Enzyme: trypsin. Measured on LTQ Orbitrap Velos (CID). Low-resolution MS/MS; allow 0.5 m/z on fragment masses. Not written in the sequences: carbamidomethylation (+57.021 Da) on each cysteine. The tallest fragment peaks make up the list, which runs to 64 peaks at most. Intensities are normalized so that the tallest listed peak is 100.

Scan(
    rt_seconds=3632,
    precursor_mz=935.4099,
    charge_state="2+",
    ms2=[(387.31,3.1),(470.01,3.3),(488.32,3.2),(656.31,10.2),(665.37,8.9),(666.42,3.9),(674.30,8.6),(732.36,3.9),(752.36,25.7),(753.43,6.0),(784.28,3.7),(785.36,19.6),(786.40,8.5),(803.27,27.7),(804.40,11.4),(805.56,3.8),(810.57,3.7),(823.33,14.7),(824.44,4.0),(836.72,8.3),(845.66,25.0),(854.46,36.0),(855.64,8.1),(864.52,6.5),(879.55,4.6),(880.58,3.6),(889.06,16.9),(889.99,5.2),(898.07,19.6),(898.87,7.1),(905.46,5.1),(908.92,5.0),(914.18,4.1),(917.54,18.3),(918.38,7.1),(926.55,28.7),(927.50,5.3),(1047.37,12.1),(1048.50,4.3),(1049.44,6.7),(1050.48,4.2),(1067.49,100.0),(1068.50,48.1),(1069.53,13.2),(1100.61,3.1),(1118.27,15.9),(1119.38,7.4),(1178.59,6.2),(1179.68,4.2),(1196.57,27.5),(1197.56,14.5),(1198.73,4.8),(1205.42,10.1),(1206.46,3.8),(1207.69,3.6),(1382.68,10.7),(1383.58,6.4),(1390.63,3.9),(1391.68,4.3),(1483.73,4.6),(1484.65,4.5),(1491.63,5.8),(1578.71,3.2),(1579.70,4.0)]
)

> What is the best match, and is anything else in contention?
1) AADETWEPFASGKTSESG (confidence 99%)

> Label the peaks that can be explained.
488.32 -> b5, 656.31 -> b6-18, 665.37 -> y7, 666.42 -> y7 13C, 674.30 -> b6, 752.36 -> y8, 753.43 -> y8 13C, 785.36 -> b7-18, 786.40 -> b7-18 13C, 803.27 -> b7, 804.40 -> b7 13C, 823.33 -> y9, 824.44 -> y9 13C, 854.46 -> b16^2+, 864.52 -> y16^2+, 889.06 -> b17-18^2+, 898.07 -> b17^2+, 926.55 -> prec-18^2+, 1047.37 -> b9, 1048.50 -> b9 13C, 1049.44 -> y11-18, 1067.49 -> y11, 1068.50 -> y11 13C, 1100.61 -> b10-18, 1178.59 -> y12-18, 1179.68 -> y12-18 13C, 1196.57 -> y12, 1197.56 -> y12 13C, 1205.42 -> b11, 1206.46 -> b11 13C, 1382.68 -> y13, 1383.58 -> y13 13C, 1390.63 -> b13, 1483.73 -> y14, 1484.65 -> y14 13C, 1491.63 -> b14, 1578.71 -> b15, 1579.70 -> b15 13C

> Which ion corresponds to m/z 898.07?
For m/z 898.07, the assignment is b17^2+: the first 17 residues (AADETWEPFASGKTSES), charge 2+.

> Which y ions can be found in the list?
y7, y8, y9, y11, y12, y13, y14 and y16.